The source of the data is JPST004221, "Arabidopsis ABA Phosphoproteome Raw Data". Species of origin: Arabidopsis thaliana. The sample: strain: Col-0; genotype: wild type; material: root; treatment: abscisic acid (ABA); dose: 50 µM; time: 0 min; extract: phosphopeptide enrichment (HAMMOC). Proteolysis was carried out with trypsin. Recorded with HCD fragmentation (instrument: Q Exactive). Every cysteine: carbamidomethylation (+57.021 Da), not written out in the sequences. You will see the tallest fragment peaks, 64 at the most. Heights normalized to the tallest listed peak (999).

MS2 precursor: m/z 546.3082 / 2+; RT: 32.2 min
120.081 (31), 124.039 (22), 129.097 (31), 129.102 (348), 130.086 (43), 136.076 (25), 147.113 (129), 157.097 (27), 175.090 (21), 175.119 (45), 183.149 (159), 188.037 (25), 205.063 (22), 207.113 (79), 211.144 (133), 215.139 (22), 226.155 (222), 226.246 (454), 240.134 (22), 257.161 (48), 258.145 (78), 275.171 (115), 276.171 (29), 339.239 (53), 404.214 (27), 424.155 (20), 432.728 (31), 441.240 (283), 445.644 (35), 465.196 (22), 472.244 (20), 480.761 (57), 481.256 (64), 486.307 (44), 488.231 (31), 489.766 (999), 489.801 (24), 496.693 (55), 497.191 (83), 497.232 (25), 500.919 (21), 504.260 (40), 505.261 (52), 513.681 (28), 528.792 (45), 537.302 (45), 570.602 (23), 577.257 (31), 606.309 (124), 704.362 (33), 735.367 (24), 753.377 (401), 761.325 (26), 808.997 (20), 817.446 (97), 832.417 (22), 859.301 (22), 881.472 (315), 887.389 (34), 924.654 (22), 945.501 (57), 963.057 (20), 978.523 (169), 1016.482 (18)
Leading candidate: LPKFTTEQK
Chance of being right: 99%
Formula: C50H82N12O15; Mass error: -0.4 ppm; Matched intensity: 75%; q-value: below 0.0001; Neutral mass: 1090.602 Da
Labelled peaks:
* 120.08 = immonium F
* 129.10 = y1-H2O
* 130.09 = y1-NH3
* 147.11 = y1
* 183.15 = a2
* 211.14 = b2
* 226.16 = int(PK)
* 257.16 = y2-H2O
* 258.15 = y2-NH3
* 275.17 = y2
* 276.17 = int(KF)
* 339.24 = b3
* 404.21 = y3
* 432.73 = y7-NH3^2
* 441.24 = y7^2
* 480.76 = y8-H2O^2
* 481.26 = y8-NH3^2
* 486.31 = b4
* 488.23 = y4-NH3
* 489.77 = y8^2
* 505.26 = y4
* 537.30 = p-H2O^2
* 606.31 = y5
* 704.36 = int(PKFTTE)
* 735.37 = y6-H2O
* 753.38 = y6
* 817.45 = b7
* 881.47 = y7
* 945.50 = b8
* 978.52 = y8